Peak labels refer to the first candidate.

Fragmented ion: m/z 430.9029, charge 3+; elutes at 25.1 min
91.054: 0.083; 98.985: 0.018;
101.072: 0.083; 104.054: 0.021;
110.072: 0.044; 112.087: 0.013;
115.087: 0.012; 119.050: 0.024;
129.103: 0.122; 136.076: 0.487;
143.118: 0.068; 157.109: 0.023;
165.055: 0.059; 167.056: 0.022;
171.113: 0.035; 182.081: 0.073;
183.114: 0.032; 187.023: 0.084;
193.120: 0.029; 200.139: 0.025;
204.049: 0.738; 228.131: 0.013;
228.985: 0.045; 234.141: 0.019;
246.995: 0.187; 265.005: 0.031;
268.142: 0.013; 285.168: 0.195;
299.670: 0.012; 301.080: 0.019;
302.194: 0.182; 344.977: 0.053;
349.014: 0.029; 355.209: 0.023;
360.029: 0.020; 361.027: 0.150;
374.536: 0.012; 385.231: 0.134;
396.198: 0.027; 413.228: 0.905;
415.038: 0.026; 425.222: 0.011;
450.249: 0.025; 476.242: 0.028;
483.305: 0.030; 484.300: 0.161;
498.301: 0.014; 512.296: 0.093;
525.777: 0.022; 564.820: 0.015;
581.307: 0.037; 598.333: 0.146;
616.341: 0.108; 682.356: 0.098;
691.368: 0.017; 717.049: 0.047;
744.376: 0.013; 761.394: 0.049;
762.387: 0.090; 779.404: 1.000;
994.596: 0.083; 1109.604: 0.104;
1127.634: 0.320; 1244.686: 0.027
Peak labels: [(182.081, "y1"), (581.307, "y4"), (682.356, "y5"), (779.404, "y6"), (285.168, "b2"), (413.228, "b3"), (512.296, "b4"), (994.596, "b8"), (761.394, "y6-H2O"), (762.387, "y6-NH3"), (268.142, "b2-NH3"), (396.198, "b3-NH3"), (385.231, "a3"), (484.300, "a4"), (355.209, "internal-PTR"), (483.305, "internal-PTRK"), (598.333, "internal-PTRKD"), (101.072, "imm(Q)"), (112.087, "imm(R-NH3)"), (136.076, "imm(Y)")]
Proposed peptides: {"RQQVPTRKDY": 0.99}
PTMs: none
Molecular formula: C55H91N19O17
Monoisotopic mass: 1289.6840 Da
Precursor error: +2.2 ppm
Matched intensity: 56%
Bond coverage: 7 of 9
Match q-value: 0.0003
Protein match: Translation initiation factor eIF2B subunit delta (EIF2B4, Q9UI10)
Protein positions: 164-173
Neutral mass: 1289.687 Da
Order not fixed by the main ion series: R1-Q2, R7-K8

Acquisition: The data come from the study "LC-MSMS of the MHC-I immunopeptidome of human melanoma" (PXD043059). Species of origin: Homo sapiens. Experimental condition: extract: MHC class I immunoprecipitated peptides. No protease step here; the peptides were measured undigested. Acquisition was done on orbitrap.